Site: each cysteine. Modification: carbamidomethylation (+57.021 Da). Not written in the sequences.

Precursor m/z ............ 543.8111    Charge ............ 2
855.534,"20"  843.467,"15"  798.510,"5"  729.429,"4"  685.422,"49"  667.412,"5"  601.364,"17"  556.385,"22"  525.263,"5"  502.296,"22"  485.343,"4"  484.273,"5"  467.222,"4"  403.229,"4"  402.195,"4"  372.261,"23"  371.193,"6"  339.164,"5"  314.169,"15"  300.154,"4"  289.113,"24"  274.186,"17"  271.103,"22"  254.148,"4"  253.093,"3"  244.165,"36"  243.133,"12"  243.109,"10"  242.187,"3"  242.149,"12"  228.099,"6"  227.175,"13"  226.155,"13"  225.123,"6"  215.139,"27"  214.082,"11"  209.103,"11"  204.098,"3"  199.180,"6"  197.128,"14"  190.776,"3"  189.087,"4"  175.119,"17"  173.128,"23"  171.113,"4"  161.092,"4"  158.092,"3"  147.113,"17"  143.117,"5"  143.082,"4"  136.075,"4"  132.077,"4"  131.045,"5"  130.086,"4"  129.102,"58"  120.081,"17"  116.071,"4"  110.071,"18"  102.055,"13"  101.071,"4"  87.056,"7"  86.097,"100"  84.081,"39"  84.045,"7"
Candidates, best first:
1. [+43.0058]-STGIEAIKPK, 0.90
Chemical formula: C47H83N13O16; Matched intensity: 68%; Cleavages seen: 9 of 9; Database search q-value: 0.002; Order not shown by the fragments: none
Explained peaks: 86.097 (imm. L/I), 129.102 (y(1)-H2O), 685.422 (y(6)), 84.081 (imm. K-NH3), 244.165 (y(2)), 215.139 (int. IE-CO), 289.113 (b(3)), 372.261 (y(3)), 556.385 (y(5)), 271.103 (b(3)-H2O), 855.534 (y(8)), 147.113 (y(1)), 843.467 (b(8)), 314.169 (int. IEA), 226.155 (y(2)-H2O), 102.055 (imm. E), 243.133 (int. IE), 214.082 (b(2)-H2O), 84.045 (imm. E-H2O), 371.193 (int. GIEA), 225.123 (int. IE-H2O), 667.412 (y(6)-H2O), 131.045 (b(1)), 143.117 (int. GI-CO), 798.510 (y(7)), 300.154 (int. GIE), 402.195 (b(4)), 130.086 (y(1)-NH3), 485.343 (y(4)), 171.113 (int. GI), 242.187 (int. IK), 204.098 (a(2))

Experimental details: Enzyme used for proteolysis: trypsin. Spectra were acquired on Q Exactive Plus.